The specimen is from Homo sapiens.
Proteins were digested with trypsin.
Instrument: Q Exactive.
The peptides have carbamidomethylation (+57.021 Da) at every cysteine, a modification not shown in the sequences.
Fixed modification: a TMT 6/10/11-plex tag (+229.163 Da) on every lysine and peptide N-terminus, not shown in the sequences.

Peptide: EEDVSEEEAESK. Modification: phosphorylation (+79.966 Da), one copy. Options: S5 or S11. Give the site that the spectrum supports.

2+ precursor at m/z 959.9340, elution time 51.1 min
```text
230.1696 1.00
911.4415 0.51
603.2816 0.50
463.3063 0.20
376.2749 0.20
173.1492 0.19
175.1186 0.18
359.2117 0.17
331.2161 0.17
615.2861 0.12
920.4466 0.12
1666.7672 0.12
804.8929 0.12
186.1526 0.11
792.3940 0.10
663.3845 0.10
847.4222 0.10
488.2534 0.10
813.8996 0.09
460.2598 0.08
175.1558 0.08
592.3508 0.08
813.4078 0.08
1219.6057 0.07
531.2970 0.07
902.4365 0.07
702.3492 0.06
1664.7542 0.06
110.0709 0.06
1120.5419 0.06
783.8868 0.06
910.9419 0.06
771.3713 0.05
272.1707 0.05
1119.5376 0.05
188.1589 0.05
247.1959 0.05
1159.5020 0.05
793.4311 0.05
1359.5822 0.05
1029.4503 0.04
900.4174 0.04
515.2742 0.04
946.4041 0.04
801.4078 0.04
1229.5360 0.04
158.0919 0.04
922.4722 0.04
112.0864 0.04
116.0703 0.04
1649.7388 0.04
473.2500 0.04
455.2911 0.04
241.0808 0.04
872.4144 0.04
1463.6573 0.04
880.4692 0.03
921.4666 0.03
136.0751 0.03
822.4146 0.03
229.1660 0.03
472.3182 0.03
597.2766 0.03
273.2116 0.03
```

With the modification at S5, the peptide reads EEDVS[Phospho]EEEAESK. y2 at 463.3063, y3 at 592.3508 and y4 at 663.3845 can be matched with the modification on S5, but not with it on S11.

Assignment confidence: near certain
Assigned peaks:
- cleaved tag, 230.17
- a1, 331.22
- b1, 359.21
- y1, 376.27
- a2, 460.26
- y2, 463.31
- b2, 488.25
- y3, 592.35
- b3, 603.28
- y4, 663.38
- b4, 702.35
- b5-H3PO4, 771.37
- b6-H3PO4, 900.42
- prec-H3PO4(2+), 910.94
- y6, 921.47
- b7-H3PO4, 1029.45
- y8-H3PO4, 1119.54
- y8-H3PO4 M+1, 1120.54
- b9-H3PO4, 1229.54